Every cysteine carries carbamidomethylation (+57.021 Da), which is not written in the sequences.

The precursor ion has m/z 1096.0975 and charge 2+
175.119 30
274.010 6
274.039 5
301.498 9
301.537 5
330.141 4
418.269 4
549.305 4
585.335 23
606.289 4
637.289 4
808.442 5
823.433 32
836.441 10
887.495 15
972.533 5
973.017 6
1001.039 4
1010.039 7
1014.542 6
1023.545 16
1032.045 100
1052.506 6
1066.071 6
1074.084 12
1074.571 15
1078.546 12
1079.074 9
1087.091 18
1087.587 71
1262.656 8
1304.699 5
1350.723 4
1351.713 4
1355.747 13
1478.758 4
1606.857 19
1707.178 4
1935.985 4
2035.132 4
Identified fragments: 1087.587 prec-NH3²⁺, 585.335 b_5, 1606.857 y_16, 1087.091 prec-H2O²⁺, 887.495 y_8, 1355.747 y_13, 836.441 b_8, 1014.542 b_20-NH3²⁺, 1304.699 b_13, 972.533 b_19²⁺, 808.442 a_8, 1935.985 y_19, 549.305 y_5, 418.269 y_4
Shortlist:
1. RVVTEGGHPASGRPQLMGITK	0.90
Molecular formula: C93H159N31O28S
Theoretical neutral mass: 2190.1692 Da
Share of listed intensity explained: 39%
Backbone bonds with an ion: 7 of 20
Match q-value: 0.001
Source protein: DNA-directed RNA polymerase subunit beta' (rpoC, A0ABY6I9X6)
Position in protein: 1175-1195
Species: Streptomyces peucetius
Neutral mass: 2190.180 Da
Order taken from the database: R1-V2, V3-E5, G6-H8, P9-R13, P14-L16, G18-I19, T20-K21

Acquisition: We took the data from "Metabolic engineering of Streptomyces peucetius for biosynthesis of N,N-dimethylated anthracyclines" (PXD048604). Taxon: Streptomyces peucetius subsp. caesius. Proteins were proteolysed with trypsin. For these measurements the instrument was Q Exactive HF and fragmentation was done by HCD.